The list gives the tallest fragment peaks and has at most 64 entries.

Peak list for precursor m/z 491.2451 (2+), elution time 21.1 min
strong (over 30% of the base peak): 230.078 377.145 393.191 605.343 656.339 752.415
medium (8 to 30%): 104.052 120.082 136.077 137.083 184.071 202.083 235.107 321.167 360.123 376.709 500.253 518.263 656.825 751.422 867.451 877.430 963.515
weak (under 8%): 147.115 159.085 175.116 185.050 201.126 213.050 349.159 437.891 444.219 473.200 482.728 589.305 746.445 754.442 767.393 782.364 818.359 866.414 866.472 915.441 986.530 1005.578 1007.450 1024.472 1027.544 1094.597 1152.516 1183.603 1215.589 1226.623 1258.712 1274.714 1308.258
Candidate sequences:
  NDFLVSMR	secure
Elemental formula: C42H68N12O13S; Mass error: +0.7 ppm; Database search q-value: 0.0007; Precursor neutral mass: 980.476 Da; Residues the ladder does not order: L4-V5, S6-M7
Fragment matches: imm M = 104.052 | imm F = 120.082 | y1 = 175.116 | a2 = 202.083 | b2-NH3 = 213.050 | b2 = 230.078 | b3-NH3 = 360.123 | y6(2+) = 376.709 | b3 = 377.145 | y3 = 393.191 | b4-NH3 = 473.200 | precursor-NH3(2+) = 482.728 | b5 = 589.305 | y5 = 605.343 | y6 = 752.415 | y7 = 867.451

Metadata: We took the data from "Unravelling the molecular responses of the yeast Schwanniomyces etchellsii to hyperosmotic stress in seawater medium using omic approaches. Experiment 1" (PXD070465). Recorded for this sample: organism: Schwanniomyces etchellsii; strain: CECT 11406; material: yeast cells. The peptides come from proteins digested with trypsin. The instrument used was TripleTOF 6600+.